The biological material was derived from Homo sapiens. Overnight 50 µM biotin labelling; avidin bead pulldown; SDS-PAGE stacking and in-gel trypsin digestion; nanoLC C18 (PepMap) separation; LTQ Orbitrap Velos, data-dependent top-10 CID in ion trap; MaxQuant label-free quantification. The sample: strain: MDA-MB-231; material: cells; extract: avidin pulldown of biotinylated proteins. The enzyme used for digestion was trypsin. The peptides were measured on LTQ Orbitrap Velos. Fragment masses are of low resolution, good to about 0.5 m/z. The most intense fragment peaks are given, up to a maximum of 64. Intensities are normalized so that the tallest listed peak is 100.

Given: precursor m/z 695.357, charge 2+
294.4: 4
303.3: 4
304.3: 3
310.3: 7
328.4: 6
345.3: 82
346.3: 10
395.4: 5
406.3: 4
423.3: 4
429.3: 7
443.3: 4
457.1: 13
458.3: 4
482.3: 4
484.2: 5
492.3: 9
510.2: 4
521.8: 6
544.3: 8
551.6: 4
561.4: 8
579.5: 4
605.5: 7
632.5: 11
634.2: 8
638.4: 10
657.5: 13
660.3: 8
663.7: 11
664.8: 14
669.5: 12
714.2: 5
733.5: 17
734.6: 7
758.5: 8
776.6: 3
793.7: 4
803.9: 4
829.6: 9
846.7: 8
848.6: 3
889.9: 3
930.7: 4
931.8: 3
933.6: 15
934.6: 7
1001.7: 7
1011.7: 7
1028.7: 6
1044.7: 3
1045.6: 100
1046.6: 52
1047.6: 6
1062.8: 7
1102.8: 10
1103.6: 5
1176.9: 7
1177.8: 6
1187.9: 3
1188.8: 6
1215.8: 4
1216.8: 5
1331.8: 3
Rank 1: [+57.0215]-RNESLTATDGLR
P(correct): 65%
Competing matches: RNE[+57.0215]SLTATDGLR (15%)
Protein: SH3 and PX domain-containing protein 2A (SH3PXD2A, Q5TCZ1)
Protein positions: 999-1010
Measured neutral mass: 1388.699 Da
What each peak is (first sequence): 310.3 b2-H2O; 345.3 y3; 429.3 a3; 443.3 y4-NH3; 457.1 b3 or b8-H2O++; 544.3 b4; 561.4 y5; 632.5 y6; 657.5 b5; 733.5 y7; 734.6 y7 isotope; 758.5 b6; 829.6 b7; 846.7 y8; 930.7 b8; 933.6 y9; 934.6 y9 isotope; 1044.7 y10-H2O; 1045.6 b9; 1046.6 b9 isotope; 1062.8 y10; 1102.8 b10; 1103.6 b10 isotope; 1176.9 y11; 1177.8 y11 isotope; 1215.8 b11